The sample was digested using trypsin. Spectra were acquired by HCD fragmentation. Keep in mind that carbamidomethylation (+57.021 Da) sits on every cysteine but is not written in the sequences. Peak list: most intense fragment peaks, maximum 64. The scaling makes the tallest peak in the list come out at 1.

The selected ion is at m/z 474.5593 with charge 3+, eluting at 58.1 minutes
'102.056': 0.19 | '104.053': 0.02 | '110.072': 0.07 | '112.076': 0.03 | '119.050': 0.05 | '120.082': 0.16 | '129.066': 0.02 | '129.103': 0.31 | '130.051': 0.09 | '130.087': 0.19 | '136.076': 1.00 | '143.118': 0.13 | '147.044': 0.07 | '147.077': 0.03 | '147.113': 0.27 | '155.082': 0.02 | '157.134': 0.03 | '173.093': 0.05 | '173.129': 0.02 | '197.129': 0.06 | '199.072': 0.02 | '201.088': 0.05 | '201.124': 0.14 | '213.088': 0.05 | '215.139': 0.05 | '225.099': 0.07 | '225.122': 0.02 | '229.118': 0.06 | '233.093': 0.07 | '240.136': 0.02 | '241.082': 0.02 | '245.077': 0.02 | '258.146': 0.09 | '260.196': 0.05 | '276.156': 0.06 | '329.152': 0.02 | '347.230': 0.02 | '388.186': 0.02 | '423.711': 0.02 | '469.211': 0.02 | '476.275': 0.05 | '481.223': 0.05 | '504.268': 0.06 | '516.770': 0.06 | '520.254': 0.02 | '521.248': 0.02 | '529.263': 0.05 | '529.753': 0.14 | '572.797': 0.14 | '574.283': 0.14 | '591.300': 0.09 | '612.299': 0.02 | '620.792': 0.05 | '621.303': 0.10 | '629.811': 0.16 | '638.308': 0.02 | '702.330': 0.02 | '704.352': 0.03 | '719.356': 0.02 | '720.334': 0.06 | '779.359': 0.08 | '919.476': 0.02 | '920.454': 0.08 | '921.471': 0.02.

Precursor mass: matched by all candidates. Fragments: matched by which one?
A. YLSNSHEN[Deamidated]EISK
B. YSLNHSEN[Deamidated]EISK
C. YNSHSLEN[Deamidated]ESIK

C, which is YNSHSLEN[Deamidated]ESIK.

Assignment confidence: 99%
Peak annotations: 136.076 = immonium Y; 129.103 = y_1-H2O; 147.113 = y_1; 102.056 = immonium E; 130.087 = y_1-NH3; 629.811 = y_11^2; 574.283 = y_5-NH3; 201.124 = internal SL; 591.300 = y_5; 920.454 = y_8; 110.072 = immonium H; 225.099 = internal SH; 720.334 = y_6; 620.792 = y_11-H2O^2; 476.275 = y_4; 260.196 = y_2; 529.263 = y_9^2; 702.330 = b_6; 520.254 = y_9-H2O^2; 245.077 = internal EN[Deamidated]; 347.230 = y_3; 173.129 = internal SL-CO